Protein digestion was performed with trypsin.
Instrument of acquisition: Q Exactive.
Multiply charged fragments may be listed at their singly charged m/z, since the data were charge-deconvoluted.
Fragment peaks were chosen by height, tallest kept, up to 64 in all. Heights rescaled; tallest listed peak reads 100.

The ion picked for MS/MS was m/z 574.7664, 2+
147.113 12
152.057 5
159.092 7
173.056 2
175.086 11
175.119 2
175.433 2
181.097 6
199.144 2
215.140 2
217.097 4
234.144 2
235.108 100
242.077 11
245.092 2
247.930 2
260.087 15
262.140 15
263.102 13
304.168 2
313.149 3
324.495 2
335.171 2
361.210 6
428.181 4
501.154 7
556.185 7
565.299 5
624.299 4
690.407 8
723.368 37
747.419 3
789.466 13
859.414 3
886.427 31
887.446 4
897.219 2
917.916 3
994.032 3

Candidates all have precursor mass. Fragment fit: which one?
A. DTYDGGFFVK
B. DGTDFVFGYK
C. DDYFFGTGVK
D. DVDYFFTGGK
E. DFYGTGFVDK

E fits best.

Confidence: 99%
Marked peaks: 147.113 (y1), 235.108 (a2), 245.092 (b2-H2O), 262.140 (y2), 263.102 (b2), 304.168 (int. GFV), 361.210 (y3), 565.299 (y5), 723.368 (y7), 886.427 (y8)